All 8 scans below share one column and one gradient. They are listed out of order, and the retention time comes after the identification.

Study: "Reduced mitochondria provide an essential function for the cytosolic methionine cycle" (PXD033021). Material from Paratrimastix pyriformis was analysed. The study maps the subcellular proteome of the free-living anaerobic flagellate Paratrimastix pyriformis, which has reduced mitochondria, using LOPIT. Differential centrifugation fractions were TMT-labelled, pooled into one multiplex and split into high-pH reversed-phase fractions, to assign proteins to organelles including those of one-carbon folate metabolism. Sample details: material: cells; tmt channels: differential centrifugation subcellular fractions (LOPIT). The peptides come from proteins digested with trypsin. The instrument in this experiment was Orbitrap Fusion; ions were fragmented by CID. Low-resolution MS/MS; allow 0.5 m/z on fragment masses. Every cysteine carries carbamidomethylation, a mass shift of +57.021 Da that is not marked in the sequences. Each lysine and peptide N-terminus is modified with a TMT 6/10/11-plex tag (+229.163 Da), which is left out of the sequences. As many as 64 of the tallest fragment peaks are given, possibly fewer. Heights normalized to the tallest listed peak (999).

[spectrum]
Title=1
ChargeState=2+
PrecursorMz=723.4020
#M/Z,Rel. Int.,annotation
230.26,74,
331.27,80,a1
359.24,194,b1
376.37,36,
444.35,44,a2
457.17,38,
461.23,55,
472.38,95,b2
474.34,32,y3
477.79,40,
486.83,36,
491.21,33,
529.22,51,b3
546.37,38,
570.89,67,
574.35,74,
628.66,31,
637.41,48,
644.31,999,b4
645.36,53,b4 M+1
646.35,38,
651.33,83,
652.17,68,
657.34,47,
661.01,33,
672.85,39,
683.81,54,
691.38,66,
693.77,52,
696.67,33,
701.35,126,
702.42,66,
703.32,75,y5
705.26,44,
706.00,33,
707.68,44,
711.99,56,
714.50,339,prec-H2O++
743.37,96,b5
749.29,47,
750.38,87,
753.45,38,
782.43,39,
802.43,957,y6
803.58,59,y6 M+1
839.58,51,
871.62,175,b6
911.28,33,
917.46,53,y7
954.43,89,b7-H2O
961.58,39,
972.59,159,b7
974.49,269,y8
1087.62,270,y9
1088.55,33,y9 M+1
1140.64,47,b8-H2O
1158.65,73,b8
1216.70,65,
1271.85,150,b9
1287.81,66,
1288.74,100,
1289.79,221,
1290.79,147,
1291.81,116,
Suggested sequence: ELGDVQTWIR (prob. 99%)
tR = 113.3 min

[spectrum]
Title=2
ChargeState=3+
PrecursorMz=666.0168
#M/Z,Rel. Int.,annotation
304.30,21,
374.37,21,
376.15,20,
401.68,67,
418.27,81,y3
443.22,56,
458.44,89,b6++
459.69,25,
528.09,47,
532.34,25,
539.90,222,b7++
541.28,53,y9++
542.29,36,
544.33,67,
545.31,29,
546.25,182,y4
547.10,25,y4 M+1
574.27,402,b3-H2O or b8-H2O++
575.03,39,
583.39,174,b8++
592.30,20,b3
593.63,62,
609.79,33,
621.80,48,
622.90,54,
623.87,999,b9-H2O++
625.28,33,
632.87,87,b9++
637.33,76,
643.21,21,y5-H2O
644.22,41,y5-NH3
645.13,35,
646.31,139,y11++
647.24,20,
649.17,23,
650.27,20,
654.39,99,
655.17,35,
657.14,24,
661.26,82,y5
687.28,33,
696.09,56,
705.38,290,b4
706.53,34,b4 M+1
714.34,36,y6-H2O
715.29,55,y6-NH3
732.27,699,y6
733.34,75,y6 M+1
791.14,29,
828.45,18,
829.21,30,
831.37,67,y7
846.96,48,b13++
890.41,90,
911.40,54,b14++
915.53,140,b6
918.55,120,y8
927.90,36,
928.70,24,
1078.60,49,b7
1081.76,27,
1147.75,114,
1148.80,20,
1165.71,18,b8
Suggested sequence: FQSLPLYSVADQNER (prob. 99%)
tR = 118.3 min

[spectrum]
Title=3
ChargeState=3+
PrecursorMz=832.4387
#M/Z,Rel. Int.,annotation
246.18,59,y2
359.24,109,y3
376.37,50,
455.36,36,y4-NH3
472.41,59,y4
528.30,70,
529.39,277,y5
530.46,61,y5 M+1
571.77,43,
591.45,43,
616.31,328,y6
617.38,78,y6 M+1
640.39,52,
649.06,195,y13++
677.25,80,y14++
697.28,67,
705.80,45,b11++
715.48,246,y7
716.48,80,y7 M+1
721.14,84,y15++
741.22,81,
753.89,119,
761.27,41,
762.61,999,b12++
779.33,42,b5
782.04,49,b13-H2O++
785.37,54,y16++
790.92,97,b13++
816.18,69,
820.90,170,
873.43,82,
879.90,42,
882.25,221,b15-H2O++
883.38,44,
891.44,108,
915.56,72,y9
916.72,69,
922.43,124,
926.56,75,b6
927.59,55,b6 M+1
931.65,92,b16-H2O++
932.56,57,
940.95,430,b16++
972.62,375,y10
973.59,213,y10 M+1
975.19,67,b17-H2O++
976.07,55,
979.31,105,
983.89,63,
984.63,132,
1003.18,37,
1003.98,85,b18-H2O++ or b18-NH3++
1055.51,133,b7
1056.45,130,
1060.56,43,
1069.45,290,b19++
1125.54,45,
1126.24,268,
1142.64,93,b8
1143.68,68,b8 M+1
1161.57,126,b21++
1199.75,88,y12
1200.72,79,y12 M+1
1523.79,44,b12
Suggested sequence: AEDFSFESGPNLGSLVSGLIAR (prob. 99%)
tR = 168.1 min

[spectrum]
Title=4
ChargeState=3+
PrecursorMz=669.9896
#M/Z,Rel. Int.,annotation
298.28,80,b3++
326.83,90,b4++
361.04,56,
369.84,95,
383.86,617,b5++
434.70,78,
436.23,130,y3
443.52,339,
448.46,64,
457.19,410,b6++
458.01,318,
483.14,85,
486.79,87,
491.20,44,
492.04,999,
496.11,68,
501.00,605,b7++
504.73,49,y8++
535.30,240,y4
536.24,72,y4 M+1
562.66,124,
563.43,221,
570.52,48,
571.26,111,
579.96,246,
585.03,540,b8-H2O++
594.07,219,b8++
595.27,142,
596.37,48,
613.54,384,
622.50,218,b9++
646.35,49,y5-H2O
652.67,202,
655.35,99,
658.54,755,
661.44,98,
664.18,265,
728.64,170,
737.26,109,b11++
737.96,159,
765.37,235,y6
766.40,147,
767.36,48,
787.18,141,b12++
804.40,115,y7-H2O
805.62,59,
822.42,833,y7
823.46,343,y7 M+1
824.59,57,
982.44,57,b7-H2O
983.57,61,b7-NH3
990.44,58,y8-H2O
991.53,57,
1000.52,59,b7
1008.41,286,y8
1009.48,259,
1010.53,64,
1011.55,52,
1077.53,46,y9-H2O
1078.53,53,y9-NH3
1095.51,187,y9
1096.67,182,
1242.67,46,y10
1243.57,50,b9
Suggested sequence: LDHGNFSWGTEVCTR (prob. 99%)
tR = 89.5 min

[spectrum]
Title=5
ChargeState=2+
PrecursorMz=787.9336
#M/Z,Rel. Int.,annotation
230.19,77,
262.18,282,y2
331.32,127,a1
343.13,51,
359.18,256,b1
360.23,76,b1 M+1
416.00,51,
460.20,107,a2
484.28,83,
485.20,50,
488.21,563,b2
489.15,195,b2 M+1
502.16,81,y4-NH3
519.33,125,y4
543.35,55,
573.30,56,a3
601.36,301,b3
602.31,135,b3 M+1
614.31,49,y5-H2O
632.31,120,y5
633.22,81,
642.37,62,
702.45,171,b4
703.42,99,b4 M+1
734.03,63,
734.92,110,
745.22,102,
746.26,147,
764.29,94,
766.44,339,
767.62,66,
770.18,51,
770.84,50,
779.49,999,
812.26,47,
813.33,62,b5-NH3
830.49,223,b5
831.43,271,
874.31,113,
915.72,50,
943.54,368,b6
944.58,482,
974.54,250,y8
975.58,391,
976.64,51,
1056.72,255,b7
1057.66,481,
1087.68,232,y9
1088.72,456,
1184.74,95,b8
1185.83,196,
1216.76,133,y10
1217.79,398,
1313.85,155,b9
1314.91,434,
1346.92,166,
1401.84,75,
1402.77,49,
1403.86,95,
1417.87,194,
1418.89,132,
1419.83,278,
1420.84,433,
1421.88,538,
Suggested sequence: EEITQLIQESR (prob. 99%)
tR = 104.2 min

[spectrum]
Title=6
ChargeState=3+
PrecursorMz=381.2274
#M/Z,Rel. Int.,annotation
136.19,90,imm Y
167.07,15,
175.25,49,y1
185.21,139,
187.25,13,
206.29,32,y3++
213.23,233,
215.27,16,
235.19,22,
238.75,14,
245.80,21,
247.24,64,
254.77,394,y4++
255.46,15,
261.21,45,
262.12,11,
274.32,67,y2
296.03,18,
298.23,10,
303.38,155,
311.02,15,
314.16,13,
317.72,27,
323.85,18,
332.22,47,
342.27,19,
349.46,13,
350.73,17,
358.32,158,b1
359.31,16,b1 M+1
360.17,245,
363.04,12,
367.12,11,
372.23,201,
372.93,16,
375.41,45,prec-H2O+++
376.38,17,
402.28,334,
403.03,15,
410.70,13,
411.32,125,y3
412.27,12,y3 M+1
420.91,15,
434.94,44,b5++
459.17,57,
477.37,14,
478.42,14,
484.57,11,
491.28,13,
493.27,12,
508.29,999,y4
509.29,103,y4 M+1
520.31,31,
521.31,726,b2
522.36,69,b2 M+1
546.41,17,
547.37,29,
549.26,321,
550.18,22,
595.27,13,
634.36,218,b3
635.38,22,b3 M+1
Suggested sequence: QYLPHVR (prob. 99%)
tR = 54.4 min

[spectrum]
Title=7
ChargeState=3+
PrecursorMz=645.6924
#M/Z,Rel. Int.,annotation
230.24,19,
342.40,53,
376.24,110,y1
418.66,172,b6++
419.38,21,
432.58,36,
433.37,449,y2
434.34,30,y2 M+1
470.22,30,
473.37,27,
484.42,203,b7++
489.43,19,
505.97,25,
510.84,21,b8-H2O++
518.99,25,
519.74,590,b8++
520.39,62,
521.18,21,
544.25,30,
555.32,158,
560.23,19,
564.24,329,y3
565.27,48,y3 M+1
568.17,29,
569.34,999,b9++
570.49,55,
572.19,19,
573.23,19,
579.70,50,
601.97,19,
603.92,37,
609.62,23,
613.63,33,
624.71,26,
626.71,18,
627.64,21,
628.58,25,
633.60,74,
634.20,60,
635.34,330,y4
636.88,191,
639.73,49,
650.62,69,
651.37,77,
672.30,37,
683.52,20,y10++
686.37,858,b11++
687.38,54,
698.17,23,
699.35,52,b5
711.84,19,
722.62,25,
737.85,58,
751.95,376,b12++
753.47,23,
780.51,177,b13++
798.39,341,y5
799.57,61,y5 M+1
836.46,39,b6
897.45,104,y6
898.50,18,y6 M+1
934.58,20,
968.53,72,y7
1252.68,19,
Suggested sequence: LGVAEHMAVYAMGK (prob. 99%)
tR = 113.3 min

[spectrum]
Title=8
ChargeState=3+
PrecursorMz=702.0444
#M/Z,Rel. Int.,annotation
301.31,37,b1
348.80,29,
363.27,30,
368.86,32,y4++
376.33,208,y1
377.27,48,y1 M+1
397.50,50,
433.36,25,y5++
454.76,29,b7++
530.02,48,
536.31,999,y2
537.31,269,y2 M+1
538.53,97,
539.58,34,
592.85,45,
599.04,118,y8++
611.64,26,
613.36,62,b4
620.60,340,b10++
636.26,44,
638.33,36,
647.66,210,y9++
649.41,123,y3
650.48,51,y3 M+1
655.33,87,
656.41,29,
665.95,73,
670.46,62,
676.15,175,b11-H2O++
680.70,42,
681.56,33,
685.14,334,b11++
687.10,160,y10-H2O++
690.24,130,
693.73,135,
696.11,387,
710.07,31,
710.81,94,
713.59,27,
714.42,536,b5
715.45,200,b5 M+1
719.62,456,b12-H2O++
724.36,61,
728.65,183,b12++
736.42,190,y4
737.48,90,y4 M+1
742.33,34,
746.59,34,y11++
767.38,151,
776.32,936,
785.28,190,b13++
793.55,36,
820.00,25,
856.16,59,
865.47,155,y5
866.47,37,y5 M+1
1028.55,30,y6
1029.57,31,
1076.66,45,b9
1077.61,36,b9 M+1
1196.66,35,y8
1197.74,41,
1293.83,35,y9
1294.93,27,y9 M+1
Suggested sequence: APTNTPPPAYESLCK (prob. 99%)
tR = 89.4 min